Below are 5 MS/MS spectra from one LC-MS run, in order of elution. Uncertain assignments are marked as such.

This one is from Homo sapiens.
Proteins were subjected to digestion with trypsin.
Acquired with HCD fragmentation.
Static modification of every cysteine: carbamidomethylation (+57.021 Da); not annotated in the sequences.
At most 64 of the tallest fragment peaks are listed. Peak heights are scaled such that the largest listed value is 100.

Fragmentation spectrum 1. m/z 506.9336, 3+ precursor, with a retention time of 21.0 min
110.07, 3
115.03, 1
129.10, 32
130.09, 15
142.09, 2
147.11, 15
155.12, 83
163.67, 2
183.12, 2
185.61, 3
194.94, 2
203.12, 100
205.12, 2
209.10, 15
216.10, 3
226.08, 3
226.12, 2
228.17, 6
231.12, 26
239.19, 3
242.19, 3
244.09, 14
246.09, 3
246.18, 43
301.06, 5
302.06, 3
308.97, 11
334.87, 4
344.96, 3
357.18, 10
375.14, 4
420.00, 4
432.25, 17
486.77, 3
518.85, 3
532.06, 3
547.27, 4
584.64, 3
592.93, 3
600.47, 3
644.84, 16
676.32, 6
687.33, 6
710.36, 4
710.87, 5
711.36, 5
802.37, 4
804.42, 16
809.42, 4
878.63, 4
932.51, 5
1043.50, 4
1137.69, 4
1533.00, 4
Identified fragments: a2 at 203.12, y2 at 246.18, y1-H2O at 129.10, b2 at 231.12, y4 at 432.25, y7 at 804.42, y11 2+ at 644.84, y1-NH3 at 130.09, y1 at 147.11, int. NE at 244.09, int. NEI at 357.18, y2-H2O at 228.17, y6 at 676.32, y8 at 932.51, y5 at 547.27, y12 2+ at 710.36, int. MNE at 375.14, int. NE-H2O at 226.08, int. IK at 242.19, int. MN at 246.09, b8 2+ at 486.77, int. NE-CO at 216.10
What it could be:
1) VMNEIKKEN[+0.9840]GEVK | 0.99

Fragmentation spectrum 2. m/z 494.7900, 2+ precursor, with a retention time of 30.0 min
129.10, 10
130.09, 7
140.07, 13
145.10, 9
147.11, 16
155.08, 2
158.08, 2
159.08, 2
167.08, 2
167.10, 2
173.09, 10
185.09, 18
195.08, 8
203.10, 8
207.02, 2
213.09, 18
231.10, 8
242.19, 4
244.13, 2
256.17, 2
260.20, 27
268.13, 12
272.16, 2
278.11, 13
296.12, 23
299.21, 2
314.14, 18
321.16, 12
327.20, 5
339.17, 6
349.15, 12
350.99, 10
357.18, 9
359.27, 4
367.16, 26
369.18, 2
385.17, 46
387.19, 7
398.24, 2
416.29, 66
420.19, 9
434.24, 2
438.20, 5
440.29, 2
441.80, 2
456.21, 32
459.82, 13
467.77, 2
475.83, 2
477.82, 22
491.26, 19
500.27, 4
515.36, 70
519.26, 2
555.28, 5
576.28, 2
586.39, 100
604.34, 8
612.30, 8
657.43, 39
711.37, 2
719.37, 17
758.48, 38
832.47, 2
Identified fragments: y6 at 586.39, y5 at 515.36, y4 at 416.29, b4-H2O at 385.17, y7 at 657.43, y8 at 758.48, b5-H2O at 456.21, y2 at 260.20, b3-H2O at 314.14, b2-H2O at 213.09, y1 at 147.11, int. TA at 173.09, y1-H2O at 129.10, int. TA-CO at 145.10, b7-H2O at 612.30, a2 at 203.10, b2 at 231.10, y1-NH3 at 130.09, b6-H2O at 555.28, int. AVGV at 327.20, y2-H2O at 242.19, y3 at 359.27, int. VGV at 256.17, int. TA-H2O at 155.08, b8-H2O at 711.37, int. TAA at 244.13
What it could be:
1) Q[+0.9840]TTAAVGVLK | 0.99

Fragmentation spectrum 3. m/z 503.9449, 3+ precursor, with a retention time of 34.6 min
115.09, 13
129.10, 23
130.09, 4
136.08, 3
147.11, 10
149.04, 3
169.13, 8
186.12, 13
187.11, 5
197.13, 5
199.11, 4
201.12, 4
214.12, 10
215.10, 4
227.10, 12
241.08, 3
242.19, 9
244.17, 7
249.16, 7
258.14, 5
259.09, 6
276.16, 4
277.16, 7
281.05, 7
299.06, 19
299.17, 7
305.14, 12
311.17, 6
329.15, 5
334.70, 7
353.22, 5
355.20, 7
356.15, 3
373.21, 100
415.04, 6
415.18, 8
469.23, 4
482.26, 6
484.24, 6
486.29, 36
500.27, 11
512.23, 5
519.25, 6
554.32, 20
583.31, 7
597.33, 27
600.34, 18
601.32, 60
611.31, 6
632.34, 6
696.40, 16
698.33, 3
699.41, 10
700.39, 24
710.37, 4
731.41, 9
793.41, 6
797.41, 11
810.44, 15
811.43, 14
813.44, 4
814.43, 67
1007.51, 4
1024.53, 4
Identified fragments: y3 at 373.21, y7 at 814.43, y5 at 601.32, y4 at 486.29, b5 at 597.33, y6 at 700.39, y1-H2O at 129.10, b6 at 696.40, b7 at 810.44, int. VN-CO at 186.12, int. EP at 227.10, y7-NH3 at 797.41, b4 at 500.27, int. VN at 214.12, y1 at 147.11, b2 at 242.19, int. PV-CO at 169.13, b5 2+ at 299.17, y5-H2O at 583.31, y3-H2O at 355.20, int. KEEP at 484.24, int. EE at 259.09, int. PVN at 311.17, b7-NH3 at 793.41, b4-H2O at 482.26, y3 2+ at 187.11, int. NVN[+0.9840] at 329.15, int. PV at 197.13, y2-H2O at 258.14, b3-H2O at 353.22, b9-NH3 at 1007.51, b9 at 1024.53, int. VN[+0.9840] at 215.10, int. EP-CO at 199.11, y2 at 276.16, y1-NH3 at 130.09, int. EEP at 356.15, int. EE-H2O at 241.08
What it could be:
1) IKEEPVNVN[+0.9840]IPEK | 0.95

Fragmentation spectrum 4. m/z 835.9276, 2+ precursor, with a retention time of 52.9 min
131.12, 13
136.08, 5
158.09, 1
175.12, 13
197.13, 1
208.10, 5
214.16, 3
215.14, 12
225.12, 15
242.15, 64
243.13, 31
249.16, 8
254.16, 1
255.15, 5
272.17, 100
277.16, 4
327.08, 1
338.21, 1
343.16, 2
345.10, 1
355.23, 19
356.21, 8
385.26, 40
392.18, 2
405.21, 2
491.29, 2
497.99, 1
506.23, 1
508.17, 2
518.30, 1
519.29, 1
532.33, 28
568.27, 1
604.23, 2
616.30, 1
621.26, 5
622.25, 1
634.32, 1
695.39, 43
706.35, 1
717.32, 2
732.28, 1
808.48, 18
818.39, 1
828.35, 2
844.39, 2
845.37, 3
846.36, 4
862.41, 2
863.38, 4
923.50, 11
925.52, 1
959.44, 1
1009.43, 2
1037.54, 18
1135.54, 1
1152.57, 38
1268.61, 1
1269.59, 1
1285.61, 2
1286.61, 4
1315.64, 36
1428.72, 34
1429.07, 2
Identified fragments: y2 at 272.17, y5 at 695.39, y3 at 385.26, y9 at 1152.57, y10 at 1315.64, y11 at 1428.72, b2 at 243.13, y4 at 532.33, y8 at 1037.54, y6 at 808.48, b2-H2O at 225.12, y1 at 175.12, a2 at 215.14, y7 at 923.50, int. LY-CO at 249.16, b3 at 356.21, y2-NH3 at 255.15, imm. Y at 136.08, b7-NH3 at 846.36, int. LY at 277.16, b10 at 1286.61, b7 at 863.38, b7-H2O at 845.37, int. LYD at 392.18, int. YDND at 508.17, int. NDI at 343.16, int. LYDN at 506.23, b8-NH3 at 959.44, y1-NH3 at 158.09, y9-NH3 2+ at 568.27, y11-NH3 2+ at 706.35, y9-NH3 at 1135.54, y2-H2O at 254.16, b5-H2O at 616.30, b3-H2O at 338.21
What it could be:
1) IQ[+0.9840]LYDNDIYFIPR | 0.60
2) IQLYDNDIYFIPR selected as M+1 | 0.40

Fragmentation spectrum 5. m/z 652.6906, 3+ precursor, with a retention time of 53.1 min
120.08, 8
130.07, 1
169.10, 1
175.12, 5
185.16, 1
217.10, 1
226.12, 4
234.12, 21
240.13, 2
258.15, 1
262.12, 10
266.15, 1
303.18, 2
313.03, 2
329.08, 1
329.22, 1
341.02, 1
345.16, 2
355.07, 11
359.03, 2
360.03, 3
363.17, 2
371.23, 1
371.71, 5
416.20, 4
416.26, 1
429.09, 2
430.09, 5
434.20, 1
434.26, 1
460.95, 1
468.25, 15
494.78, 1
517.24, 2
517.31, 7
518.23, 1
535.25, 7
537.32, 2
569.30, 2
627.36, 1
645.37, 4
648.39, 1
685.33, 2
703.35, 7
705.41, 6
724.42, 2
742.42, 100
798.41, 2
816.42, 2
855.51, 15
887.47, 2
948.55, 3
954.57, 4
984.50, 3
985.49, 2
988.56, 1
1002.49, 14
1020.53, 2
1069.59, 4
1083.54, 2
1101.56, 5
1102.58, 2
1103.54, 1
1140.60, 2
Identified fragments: y6 at 742.42, a2 at 234.12, y7 at 855.51, int. PALAD at 468.25, b10 at 1002.49, b2 at 262.12, imm. F at 120.08, y4 at 517.31, b5 at 535.25, b7 at 703.35, b11 at 1101.56, y6 2+ at 371.71, y1 at 175.12, int. PQ at 226.12, y8 at 954.57, b4-H2O at 416.20, y9 at 1069.59, y5 at 645.37, b10-H2O at 984.50, y2 at 303.18, b9 at 887.47, b3-H2O at 345.16, b8 at 816.42, b8-H2O at 798.41, b11-H2O at 1083.54, b5-H2O at 517.24, y6-H2O at 724.42, b7-H2O at 685.33, b3 at 363.17, b5-NH3 at 518.23, int. PA at 169.10, b4 at 434.20, y3 at 416.26, y11 2+ at 627.36
What it could be:
1) NFTATPALADVLPQTLQR | 0.99